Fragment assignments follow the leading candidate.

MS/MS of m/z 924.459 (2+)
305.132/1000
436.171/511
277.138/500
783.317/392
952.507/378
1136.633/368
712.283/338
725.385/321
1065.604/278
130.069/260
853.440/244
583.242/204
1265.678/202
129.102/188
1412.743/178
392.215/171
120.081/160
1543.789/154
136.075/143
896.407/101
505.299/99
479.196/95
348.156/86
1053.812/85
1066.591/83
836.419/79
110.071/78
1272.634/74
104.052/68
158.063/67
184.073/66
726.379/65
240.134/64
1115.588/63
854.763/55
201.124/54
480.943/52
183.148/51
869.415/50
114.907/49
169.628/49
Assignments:
392.215	y4
505.299	y5
725.385	y7
853.440	y8
952.507	y9
1065.604	y10
1136.633	y11
1265.678	y12
1412.743	y13
1543.789	y14
158.063	b1
305.132	b2
436.171	b3
583.242	b4
712.283	b5
783.317	b6
896.407	b7
129.102	y1-H2O
201.124	y2-NH3
836.419	y8-NH3
130.069	a1
277.138	a2
348.156	int(FEA)
479.196	int(MFEA)
104.052	imm M
120.081	imm F
136.075	imm Y
Assignment: [Delta:H(2)C(2)]-MFMFEALVQGYLSSAK - 90%
Modifications: an acetaldehyde adduct on the N-terminus
Monoisotopic mass: 1846.8998 Da
Order not fixed by the main ion series: G10-Y11, S13-K16

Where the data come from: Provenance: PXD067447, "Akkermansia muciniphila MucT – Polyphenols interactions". The sample comes from Akkermansia muciniphila ATCC BAA-835. Conditions of this sample: strain: MucT (ATCC BAA-835); material: cells; medium: basal medium; treatment: vehicle control; time: 12 h. The digesting enzyme was trypsin. Peptides were fragmented with HCD and the spectra were recorded on Orbitrap Exploris 480.